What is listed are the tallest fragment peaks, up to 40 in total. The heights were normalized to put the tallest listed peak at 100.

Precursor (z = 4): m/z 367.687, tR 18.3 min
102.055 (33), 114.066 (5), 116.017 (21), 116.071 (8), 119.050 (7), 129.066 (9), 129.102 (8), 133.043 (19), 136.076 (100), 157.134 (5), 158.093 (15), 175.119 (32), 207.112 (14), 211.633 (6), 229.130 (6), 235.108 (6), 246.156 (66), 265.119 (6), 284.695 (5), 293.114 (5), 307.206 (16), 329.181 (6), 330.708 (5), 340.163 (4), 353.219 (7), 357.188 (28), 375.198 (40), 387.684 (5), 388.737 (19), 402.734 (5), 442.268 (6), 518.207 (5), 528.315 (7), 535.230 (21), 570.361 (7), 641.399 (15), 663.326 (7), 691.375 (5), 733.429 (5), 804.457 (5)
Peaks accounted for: E immonium 102.055, b(2)++ 129.102, C(cam) immonium 133.043, Y immonium 136.076, y(1)-NH3 158.093, y(1) 175.119, int AY-CO 207.112, y(2)-NH3 229.130, int AY 235.108, y(2) 246.156, int YE-CO 265.119, int YE 293.114, int KEA 329.181, y(3)-H2O 357.188, y(3) 375.198, b(7)++ 402.734, int KEAL 442.268, y(4)-NH3 518.207, y(4) 535.230, b(5) 570.361, b(6) 641.399, b(7) 804.457
Ranked matches:
1. KKEALAYEC[Carbamidomethyl]EAR 0.99
PTMs: carbamidomethylation on C9; Molecular formula: C62H102N18O21S; Intensity explained: 76%; Bonds covered: 8 of 11; Protein: Uncharacterized protein (CD630_15810, Q186D6); Protein positions: 83-94

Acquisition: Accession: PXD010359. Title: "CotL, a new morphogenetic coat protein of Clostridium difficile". Taxonomy: Clostridioides difficile 630. Sample details: strain: 630; material: spores; extract: total spore proteins, urea 8 M. The protease used was trypsin. Which instrument and fragmentation? Q Exactive HF and HCD.